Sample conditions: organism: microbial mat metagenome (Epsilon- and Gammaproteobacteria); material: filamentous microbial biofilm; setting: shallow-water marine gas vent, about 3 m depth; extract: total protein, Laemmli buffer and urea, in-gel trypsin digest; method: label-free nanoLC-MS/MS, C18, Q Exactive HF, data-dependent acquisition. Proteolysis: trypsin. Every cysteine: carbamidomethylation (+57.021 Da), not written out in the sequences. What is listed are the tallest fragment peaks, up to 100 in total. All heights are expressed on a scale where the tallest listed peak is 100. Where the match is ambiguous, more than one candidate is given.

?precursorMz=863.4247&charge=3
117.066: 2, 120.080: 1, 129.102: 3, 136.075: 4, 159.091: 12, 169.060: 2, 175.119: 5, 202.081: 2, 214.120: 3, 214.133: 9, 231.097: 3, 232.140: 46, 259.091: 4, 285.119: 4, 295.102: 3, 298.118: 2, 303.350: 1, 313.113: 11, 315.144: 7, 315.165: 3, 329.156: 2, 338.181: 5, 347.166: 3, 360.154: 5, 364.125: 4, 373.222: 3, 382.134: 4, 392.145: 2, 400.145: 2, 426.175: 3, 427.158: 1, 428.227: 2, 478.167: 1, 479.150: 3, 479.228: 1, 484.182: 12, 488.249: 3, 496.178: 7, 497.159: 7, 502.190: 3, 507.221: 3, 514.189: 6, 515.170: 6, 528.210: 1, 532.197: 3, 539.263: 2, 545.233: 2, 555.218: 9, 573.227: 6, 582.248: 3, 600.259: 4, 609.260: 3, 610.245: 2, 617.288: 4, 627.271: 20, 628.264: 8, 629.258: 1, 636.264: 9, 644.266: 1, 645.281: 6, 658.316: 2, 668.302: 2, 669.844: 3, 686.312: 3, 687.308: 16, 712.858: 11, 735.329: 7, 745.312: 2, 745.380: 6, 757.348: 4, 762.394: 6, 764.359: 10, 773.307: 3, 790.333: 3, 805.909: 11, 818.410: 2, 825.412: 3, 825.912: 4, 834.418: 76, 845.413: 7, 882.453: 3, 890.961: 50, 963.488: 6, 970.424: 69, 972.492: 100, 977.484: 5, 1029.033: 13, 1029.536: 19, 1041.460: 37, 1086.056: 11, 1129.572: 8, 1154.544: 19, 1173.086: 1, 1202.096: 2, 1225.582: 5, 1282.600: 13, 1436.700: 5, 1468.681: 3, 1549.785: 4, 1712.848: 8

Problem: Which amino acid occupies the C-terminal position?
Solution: Arginine, written R.

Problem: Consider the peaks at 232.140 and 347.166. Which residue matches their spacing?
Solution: Here the gap is 115.026, a match for asparagine (N) with deamidation with its residue mass of 115.027.

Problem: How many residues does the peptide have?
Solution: Its length is 25 residues.

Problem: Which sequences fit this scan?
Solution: {"EGGSSNIYLGSVSSSYVRPLTSN[Deamidated]GR": 0.99}

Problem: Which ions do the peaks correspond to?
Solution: imm Y 136.075, b2-H2O 169.060, y1 175.119, internal-SN 202.081, y2 232.140, b4-H2O 313.113, internal-SNI 315.165, y3-H2O 329.156, y3 347.166, b5-H2O 400.145, b6-H2O 514.189, b6-NH3 515.170, b6 532.197, a7 617.288, b7-H2O 627.271, b7 645.281, y13 2+ 712.858, y7 745.380, y14 2+ 762.394, b8-H2O 790.333, y15 2+ 805.909, y16-H2O 2+ 825.412, y16-NH3 2+ 825.912, y16 2+ 834.418, y17-NH3 2+ 882.453, y17 2+ 890.961, y18-H2O 2+ 963.488, y18 2+ 972.492, y19 2+ 1029.033, y19 2+ isotope 1029.536, y20 2+ 1086.056, y21 2+ 1129.572, y22 2+ 1173.086